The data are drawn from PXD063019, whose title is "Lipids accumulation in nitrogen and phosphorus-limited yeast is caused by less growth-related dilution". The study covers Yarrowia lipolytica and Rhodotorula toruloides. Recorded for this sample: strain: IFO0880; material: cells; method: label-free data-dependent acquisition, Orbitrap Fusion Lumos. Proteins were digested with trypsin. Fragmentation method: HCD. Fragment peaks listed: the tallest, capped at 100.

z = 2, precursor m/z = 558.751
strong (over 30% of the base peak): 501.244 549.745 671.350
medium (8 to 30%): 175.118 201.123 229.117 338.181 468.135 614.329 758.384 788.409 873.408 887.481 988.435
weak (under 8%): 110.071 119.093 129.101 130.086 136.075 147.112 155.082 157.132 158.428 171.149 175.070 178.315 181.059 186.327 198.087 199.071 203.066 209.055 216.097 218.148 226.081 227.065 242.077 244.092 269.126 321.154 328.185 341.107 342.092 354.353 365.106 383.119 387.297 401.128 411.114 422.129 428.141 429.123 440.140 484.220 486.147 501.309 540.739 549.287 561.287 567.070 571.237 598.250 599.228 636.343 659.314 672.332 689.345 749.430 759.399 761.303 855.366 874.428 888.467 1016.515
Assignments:
175.118  y1+ +R
338.181  y2+ +Y
501.244  y3+ +Y
614.329  y4+ +I
671.350  y5+ +G
758.384  y6+ +S
873.408  y7+ +D
988.435  y8+ +D
244.092  b2+ +QD
321.154  y2-NH3+
484.220  y3-NH3+
226.081  b2-H2O+
227.065  b2-NH3+
341.107  b3-H2O+
342.092  b3-NH3+
428.141  b4-H2O+
429.123  b4-NH3+
486.147  b5-NH3+
598.250  b6-H2O+
599.228  b6-NH3+
761.303  b7-H2O+
216.097  a2+
549.745  prec-H2O++
175.070  int(DS-CO)
203.066  int(DS)
136.075  imm(Y)
Suggested sequence: QDDSGIYYR
Certainty: 0.99
Competing matches: none close
Mods: none
Formula: C48H69N13O18
Share of listed intensity explained: 65%
Bond coverage: 8 of 8
Precursor neutral mass: 1115.487 Da
Order not fixed by the main ion series: none